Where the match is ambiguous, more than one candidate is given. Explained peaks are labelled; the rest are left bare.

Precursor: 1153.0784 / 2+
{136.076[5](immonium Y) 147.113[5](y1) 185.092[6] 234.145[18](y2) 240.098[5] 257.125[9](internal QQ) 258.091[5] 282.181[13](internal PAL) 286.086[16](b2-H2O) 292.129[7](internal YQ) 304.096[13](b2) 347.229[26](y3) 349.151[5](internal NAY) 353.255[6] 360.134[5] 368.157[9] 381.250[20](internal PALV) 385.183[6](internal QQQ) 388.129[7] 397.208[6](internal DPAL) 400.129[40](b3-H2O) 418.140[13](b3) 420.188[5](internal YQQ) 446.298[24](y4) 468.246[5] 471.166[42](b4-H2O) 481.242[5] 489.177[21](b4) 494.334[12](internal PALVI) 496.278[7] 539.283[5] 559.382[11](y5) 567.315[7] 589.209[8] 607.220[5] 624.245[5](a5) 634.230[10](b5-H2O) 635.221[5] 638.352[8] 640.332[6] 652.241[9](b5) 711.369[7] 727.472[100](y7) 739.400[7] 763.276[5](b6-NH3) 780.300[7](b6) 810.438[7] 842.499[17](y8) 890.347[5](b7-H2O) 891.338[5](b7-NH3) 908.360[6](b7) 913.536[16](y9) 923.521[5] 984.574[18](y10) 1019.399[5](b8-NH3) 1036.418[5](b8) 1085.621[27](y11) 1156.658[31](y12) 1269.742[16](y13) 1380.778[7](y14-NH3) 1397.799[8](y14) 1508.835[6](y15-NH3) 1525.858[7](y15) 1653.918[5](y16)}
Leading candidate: [Carbamyl]-EMNAYQQQLATAADPALVISK
How sure: 0.50
Neutral mass: 2304.142 Da

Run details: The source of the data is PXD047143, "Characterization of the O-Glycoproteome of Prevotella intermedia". The specimen is from Prevotella intermedia ATCC 25611 = DSM 20706. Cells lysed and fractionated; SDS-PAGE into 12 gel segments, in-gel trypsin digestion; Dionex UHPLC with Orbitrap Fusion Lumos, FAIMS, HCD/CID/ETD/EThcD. The sample: strain: ATCC 25611. Digestion protease: trypsin. MS instrument: Orbitrap Fusion Lumos.